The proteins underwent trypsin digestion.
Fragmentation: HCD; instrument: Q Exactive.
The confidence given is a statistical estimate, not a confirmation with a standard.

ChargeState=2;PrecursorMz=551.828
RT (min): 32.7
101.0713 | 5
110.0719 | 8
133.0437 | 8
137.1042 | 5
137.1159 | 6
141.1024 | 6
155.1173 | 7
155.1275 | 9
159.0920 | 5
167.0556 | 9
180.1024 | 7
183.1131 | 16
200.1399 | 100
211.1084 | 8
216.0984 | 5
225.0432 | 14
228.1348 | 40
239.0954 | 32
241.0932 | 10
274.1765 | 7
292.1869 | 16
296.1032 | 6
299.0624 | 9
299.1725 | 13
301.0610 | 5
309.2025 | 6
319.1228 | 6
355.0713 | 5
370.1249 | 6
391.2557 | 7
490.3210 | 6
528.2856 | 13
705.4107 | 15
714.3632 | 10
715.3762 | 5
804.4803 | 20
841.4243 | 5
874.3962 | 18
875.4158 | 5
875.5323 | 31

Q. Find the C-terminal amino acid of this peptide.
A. Residue: lysine (K).

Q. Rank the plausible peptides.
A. NLAVSQVVHK[+8.0142]
Confidence: 0.99

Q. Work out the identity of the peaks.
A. Imm-Q (101.07), Imm-H (110.07), y1-H2O (137.12), y1 (155.13), a2 (200.14), b2-NH3 (211.11), SQ internal (216.10), b2 (228.13), y2-H2O (274.18), y2 (292.19), b3 (299.17), y3 (391.26), y4 (490.32), y6 (705.41), y7 (804.48)

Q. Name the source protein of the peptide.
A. Alpha-1-antichymotrypsin (SERPINA3, P01011), residues 351 to 360.

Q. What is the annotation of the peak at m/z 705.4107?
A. Ion: y6. m/z: 705.4107. Corresponds to the last 6 residues (SQVVHK), charge 1+.